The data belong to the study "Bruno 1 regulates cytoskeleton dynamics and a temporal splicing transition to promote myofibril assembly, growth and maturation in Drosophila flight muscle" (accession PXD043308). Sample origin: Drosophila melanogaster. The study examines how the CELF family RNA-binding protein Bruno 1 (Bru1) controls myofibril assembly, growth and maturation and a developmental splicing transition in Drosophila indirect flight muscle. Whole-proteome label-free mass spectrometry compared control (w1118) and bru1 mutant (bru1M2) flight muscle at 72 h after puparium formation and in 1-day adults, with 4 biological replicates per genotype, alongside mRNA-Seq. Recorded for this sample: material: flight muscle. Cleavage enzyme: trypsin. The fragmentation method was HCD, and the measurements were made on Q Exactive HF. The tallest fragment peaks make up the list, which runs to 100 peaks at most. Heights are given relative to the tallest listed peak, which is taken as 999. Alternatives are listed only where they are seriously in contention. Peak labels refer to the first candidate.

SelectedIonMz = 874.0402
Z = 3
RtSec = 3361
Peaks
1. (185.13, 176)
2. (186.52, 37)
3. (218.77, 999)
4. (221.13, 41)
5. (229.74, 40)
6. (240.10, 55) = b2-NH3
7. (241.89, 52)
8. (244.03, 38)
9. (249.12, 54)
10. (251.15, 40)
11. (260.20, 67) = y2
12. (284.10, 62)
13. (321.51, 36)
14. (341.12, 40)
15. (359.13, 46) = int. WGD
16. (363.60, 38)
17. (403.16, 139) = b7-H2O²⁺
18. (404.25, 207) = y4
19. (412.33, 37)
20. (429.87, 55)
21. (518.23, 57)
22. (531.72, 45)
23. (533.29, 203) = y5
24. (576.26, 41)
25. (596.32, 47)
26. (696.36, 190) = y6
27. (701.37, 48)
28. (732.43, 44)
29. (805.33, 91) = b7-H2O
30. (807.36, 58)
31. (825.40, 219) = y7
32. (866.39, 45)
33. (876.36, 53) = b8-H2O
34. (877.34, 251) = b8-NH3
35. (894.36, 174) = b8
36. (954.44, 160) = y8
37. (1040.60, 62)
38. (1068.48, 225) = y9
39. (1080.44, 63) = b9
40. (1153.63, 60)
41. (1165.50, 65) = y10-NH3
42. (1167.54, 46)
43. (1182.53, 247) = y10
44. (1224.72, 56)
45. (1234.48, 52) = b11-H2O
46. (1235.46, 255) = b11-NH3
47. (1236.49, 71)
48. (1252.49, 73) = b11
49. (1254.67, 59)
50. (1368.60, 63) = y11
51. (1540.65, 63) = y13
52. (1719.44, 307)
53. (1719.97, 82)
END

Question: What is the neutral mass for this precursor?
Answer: 2619.099 Da, found by subtracting 1.00728 from the m/z and multiplying the difference by 3.

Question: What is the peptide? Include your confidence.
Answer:
1. QQQAHDDAWGDWNNEEYEGSLK (confidence 0.99)

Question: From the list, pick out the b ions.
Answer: b8, b9 and b11.